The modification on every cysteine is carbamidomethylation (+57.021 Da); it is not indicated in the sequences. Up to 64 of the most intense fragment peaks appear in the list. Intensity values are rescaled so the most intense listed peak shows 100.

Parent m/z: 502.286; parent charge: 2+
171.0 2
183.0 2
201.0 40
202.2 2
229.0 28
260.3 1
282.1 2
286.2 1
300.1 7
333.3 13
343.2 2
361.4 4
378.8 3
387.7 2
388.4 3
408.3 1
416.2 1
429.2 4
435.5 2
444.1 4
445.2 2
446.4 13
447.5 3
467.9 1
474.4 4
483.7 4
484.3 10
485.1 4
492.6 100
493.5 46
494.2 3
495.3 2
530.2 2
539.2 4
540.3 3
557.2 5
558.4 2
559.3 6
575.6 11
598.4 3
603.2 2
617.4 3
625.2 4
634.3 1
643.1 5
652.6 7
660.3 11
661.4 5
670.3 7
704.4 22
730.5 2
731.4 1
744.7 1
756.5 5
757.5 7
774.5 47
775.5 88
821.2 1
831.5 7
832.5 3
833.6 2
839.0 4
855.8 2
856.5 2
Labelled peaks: 201.0 -> a2; 229.0 -> b2; 300.1 -> b3; 361.4 -> y3; 429.2 -> b4; 474.4 -> y4; 575.6 -> y5; 625.2 -> b6-H2O; 704.4 -> y6; 757.5 -> y7-H2O; 775.5 -> y7
Candidate sequences:
1. DLAETITLK - secure
Chemical formula: C44H78N10O16 | Monoisotopic mass: 1002.5597 Da | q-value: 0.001 | Species: Anaerotignum neopropionicum | Precursor neutral mass: 1002.557 Da

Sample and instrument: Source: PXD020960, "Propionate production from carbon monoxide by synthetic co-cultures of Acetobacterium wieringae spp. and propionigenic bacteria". Species in the dataset: Acetobacterium wieringae and Anaerotignum neopropionicum DSM 3847. Experimental condition: strain: Acetobacterium wieringae strain JM + Anaerotignum neopropionicum DSM 3847; material: cell pellet; treatment: carbon monoxide with 20 mM acetate; medium: basal medium with 1 mM formate, 0.1 g/L yeast extract, 20 mM acetate, CO/N2/CO2 (50:30:20) headspace; time: day 15; extract: SDS lysate, in-gel trypsin digest; fraction: gel slice 1. Proteolysis was carried out with trypsin. Run on LTQ Orbitrap, fragmented with CID. Fragments were measured at unit resolution, so match them within 0.5 m/z.